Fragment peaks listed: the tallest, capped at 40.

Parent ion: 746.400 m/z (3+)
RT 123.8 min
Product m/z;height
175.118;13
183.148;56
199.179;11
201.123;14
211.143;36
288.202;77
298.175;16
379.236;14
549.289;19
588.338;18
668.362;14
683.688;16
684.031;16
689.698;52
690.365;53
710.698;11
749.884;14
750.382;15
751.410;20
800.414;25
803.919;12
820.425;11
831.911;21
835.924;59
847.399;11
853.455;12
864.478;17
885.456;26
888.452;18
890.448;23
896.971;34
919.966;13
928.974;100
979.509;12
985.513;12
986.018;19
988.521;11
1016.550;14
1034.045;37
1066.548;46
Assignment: GIPLSVATTM[+15.9949]AISDLYGKDIR (prob. 99%)
Monoisotopic mass: 2236.1773 Da; Intensity explained: 79%; Cleavages seen: 14 of 20; Precursor neutral mass: 2236.178 Da
Assigned peaks:
175.12: y1
288.20: y2
588.34: y5
751.41: y6
864.48: y7
979.51: y8
1066.55: y9
749.88: y13++
800.41: y14++
835.92: y15++
885.46: y16++
928.97: y17++
985.51: y18++
1034.05: y19++
689.70: y19+++
690.37: y12-H2O++
803.92: y15-CH4SO++
853.46: y16-CH4SO++
896.97: y17-CH4SO++
919.97: y17-H2O++
183.15: internal IP-CO
201.12: internal LS
211.14: internal IP
298.18: internal PLS
750.38: y13++ iso1
986.02: y18++ iso1

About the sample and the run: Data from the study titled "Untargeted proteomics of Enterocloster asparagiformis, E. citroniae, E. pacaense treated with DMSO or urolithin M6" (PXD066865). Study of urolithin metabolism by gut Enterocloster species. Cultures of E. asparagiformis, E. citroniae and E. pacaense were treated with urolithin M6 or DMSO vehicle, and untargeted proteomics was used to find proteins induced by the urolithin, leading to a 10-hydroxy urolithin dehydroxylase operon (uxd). Sample details: material: cell lysate; treatment: vehicle (DMSO); time: 4 h. The peptides come from proteins digested with trypsin. Analysis was carried out on Orbitrap Fusion.